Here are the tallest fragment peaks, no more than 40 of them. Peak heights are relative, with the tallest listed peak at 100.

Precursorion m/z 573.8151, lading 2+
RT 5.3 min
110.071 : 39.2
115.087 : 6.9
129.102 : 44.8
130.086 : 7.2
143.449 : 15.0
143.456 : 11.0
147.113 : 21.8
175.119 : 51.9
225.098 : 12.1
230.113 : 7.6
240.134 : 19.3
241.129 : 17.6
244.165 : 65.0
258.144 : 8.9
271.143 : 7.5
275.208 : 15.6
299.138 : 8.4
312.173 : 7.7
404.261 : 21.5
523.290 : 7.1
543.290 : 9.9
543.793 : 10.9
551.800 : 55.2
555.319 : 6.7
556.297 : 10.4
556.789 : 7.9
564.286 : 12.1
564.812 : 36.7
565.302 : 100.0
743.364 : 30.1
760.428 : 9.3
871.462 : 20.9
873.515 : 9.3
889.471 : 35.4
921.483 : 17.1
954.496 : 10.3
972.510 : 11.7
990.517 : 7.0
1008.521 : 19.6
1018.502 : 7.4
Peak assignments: {"175.12": "y1 +R", "404.26": "y3 +KT", "760.43": "y6 +NLE", "889.47": "y7 +E", "523.29": "y8^2+ +R", "743.36": "b6", "871.46": "b7 +K", "972.51": "b8 +T", "241.13": "b2-NH3", "954.50": "b8-H2O", "564.81": "parent-H2O^2+", "565.30": "parent-NH3^2+", "240.13": "internal-EK-H2O", "258.14": "internal-EK"}
Best hit: TRENLEKTR - confident, 99%
Modifications: none
Theoretical neutral mass: 1145.6153 Da
Share of listed intensity explained: 46%
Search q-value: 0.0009
Protein match: Caveolae-associated protein 1 (CAVIN1, Q6NZI2)
Residues: 248-256
Species: Homo sapiens
Neutral mass: 1145.616 Da
Order taken from the database: N4-E6

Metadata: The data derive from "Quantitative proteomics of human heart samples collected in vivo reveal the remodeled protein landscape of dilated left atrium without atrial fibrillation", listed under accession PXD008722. Material from Homo sapiens was analysed. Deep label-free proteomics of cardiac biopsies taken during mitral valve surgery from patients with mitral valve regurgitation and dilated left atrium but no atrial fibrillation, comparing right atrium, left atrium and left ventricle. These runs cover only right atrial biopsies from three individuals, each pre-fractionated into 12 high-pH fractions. Sample details: material: right atrium biopsy; clinical group: mitral valve regurgitation; fraction: 6. Enzyme: trypsin. The spectra come from Q Exactive, and fragmentation was by HCD.